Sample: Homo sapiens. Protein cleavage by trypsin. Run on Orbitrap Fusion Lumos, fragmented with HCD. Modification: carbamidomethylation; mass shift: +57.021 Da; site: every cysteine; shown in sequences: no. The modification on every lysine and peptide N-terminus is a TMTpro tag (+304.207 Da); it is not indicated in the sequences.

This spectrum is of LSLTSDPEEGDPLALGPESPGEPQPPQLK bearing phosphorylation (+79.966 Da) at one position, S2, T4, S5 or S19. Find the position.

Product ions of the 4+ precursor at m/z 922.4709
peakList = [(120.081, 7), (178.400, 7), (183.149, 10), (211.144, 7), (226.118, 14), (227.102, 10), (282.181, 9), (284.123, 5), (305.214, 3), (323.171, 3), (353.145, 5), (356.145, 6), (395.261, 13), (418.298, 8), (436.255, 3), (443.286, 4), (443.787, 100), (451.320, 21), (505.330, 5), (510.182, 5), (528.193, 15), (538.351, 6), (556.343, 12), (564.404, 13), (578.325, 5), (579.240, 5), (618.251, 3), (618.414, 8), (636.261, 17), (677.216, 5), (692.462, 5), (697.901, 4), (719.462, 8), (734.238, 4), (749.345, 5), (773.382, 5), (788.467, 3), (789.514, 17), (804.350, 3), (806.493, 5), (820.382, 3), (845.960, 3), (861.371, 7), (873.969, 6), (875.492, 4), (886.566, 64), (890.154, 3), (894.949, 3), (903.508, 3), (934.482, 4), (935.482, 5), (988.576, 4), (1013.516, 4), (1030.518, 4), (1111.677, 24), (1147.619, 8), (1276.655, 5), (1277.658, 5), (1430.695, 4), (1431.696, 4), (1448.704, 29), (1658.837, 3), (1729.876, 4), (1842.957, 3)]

S19 is the site: LSLTSDPEEGDPLALGPES(ph)PGEPQPPQLK. There is a fit between b5 at 806.493, b8 at 1147.619 and b11 at 1448.704 and S19, and none between b5 at 806.493, b8 at 1147.619 and b11 at 1448.704 and S5. The ion evidence from b4 at 719.462, b8 at 1147.619 and b11 at 1448.704 matches a modified S19 and not a modification on T4. Ion evidence (b4 at 719.462, b8 at 1147.619 and b11 at 1448.704) fits S19, not S2.

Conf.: very high
Fragment annotation: 443.79 y5^2, 886.57 y5, 1448.70 b11, 1111.68 y7, 451.32 y1, 789.51 y4, 528.19 internal PEEGD, 226.12 internal PQ, 395.26 y4^2, 564.40 y2, 556.34 y7^2, 227.10 internal PE, 183.15 internal PL-CO, 282.18 internal PLA, 1147.62 b8, 418.30 b1, 719.46 b4, 618.41 b3, 211.14 internal PL, 873.97 y14-H3PO4^2, 356.15 internal PEE, 806.49 b5, 692.46 y3, 1277.66 b9 M+1, 1276.66 b9, 505.33 b2, 284.12 internal GPE, 677.22 internal PES(ph)PGE, 1431.70 b11-H2O M+1, 1430.70 b11-H2O, 697.90 y10^2, 1729.88 b14, 323.17 internal PQP, 903.51 b6-H2O, 1842.96 b15, 436.26 internal PPQL, 305.21 tag ion, 1658.84 b13